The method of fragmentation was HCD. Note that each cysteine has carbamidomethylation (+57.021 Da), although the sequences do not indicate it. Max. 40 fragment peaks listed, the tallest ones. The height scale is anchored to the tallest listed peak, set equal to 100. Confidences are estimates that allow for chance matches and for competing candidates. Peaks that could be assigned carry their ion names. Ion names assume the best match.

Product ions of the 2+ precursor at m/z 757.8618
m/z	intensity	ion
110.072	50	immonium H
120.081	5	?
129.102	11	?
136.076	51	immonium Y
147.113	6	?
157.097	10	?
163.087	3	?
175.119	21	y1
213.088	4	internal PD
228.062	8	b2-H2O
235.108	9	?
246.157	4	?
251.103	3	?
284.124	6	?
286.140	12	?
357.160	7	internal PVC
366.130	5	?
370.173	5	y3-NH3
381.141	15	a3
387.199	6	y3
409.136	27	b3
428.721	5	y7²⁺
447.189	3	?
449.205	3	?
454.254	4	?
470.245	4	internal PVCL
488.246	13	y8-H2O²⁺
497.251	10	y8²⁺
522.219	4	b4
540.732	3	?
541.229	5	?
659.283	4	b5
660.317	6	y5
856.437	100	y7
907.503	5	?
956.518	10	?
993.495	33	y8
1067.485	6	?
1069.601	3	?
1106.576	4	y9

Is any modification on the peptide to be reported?
Yes, list carbamylation on the N-terminus.

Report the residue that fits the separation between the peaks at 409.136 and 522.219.
The spacing of 113.083 matches leucine or isoleucine (L/I), whose residue mass is 113.084.

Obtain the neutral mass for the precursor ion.
In daltons, 1513.709, from (m/z − 1.00728) × 2.

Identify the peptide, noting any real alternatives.
(carb)-SDYIHPVCLPDR
Posterior probability: 99%
Not ruled out: n/a

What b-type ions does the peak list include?
b3, b4 and b5.

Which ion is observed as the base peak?
It is y7 at m/z 856.437: the last 7 residues (PVCLPDR), charge 1+.